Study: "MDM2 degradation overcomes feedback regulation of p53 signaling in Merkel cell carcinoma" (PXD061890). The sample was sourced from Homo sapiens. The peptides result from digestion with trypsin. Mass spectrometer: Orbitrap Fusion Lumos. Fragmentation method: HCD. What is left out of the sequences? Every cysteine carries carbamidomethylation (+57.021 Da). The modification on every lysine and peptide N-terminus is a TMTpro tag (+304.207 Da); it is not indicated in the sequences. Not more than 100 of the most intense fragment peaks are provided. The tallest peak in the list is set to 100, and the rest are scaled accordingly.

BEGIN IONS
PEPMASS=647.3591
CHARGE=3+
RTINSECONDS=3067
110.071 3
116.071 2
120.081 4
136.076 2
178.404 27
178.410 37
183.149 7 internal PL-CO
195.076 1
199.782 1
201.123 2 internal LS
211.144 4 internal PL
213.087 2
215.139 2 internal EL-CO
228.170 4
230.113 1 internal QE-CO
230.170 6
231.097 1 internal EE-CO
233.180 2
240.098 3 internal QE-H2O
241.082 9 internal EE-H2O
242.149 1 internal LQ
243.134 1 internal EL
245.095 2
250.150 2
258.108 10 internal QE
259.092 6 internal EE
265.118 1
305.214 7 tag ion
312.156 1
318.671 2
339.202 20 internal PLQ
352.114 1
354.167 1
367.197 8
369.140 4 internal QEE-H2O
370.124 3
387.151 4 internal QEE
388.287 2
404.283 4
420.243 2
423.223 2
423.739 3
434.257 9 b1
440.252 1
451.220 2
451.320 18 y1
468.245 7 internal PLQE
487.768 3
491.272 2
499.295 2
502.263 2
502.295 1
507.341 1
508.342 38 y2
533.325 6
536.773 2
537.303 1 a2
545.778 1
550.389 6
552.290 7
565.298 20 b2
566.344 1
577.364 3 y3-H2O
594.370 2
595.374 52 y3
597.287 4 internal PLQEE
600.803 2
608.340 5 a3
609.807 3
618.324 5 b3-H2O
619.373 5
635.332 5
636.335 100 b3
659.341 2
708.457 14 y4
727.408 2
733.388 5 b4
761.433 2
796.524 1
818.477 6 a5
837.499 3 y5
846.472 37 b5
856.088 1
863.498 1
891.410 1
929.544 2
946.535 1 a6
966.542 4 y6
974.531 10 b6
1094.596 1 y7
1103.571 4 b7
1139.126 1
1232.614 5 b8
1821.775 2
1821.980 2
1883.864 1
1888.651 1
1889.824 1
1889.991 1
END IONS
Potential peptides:
1) EMAPLQEELSGK | 99%
PTMs: only the fixed ones; Mass error: -1.4 ppm; Matched intensity: 68%; Bond coverage: 11 of 11; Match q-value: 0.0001; Species: Homo sapiens; Measured neutral mass: 1939.055 Da